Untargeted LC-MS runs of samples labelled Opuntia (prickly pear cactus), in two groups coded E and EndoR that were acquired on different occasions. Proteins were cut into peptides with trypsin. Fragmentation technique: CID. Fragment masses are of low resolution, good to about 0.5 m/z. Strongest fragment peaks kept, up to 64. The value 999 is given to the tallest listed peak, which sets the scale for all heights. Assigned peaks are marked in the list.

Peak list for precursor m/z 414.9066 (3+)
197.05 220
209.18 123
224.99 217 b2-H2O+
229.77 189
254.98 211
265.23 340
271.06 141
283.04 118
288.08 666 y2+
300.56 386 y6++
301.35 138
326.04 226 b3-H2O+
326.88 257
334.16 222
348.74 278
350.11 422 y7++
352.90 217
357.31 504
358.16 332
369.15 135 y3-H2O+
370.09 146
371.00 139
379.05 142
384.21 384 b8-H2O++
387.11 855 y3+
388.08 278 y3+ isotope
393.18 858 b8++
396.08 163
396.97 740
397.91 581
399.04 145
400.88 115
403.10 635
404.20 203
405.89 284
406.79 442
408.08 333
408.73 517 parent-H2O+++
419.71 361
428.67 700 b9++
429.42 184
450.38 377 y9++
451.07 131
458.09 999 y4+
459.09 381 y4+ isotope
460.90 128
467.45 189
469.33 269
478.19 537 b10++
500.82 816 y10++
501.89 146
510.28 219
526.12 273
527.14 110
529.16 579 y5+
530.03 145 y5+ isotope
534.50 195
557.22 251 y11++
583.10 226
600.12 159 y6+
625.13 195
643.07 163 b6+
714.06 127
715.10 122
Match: EITAEVAAAVLR (confidence 0.99)
PTMs: none
Monoisotopic mass: 1241.6980 Da
Precursor error: +0.0 ppm
Backbone bonds with an ion: 9 of 11
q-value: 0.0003
Observed mass: 1241.698 Da
Residues the ladder does not order: A4-E5, L11-R12